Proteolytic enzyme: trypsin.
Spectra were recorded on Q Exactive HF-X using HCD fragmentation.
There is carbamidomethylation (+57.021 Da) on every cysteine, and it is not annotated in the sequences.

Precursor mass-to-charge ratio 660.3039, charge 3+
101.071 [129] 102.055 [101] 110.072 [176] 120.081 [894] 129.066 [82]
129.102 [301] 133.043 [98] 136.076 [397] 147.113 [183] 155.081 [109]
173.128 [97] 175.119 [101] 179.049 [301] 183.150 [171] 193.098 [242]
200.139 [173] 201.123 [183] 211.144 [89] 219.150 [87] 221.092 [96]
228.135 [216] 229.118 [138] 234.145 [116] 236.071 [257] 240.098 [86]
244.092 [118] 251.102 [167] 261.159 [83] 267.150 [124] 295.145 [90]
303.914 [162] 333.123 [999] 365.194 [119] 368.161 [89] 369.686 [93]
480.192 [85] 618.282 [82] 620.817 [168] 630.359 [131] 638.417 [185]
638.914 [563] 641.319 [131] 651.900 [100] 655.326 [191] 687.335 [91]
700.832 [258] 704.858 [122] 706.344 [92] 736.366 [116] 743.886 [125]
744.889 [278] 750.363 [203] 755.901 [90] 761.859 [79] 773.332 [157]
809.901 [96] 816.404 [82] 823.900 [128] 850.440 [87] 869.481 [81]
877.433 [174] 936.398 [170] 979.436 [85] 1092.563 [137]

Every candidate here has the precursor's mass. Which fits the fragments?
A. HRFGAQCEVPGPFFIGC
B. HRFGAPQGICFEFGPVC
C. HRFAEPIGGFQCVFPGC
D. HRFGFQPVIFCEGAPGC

Option C: HRFAEPIGGFQCVFPGC. The counts of b and y ions that match are 2 for A, 2 for B, 10 for C and 4 for D.

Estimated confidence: 0.90
What each peak is:
m/z 101.071: Imm-Q
m/z 102.055: Imm-E
m/z 110.072: Imm-H
m/z 120.081: Imm-F
m/z 133.043: Imm-C(cam)
m/z 179.049: y1
m/z 228.135: int(IGG)
m/z 236.071: y2
m/z 333.123: y3
m/z 369.686: b6^2
m/z 480.192: y4
m/z 620.817: b11^2
m/z 641.319: b5
m/z 700.832: b12^2
m/z 750.363: b13^2
m/z 823.900: b14^2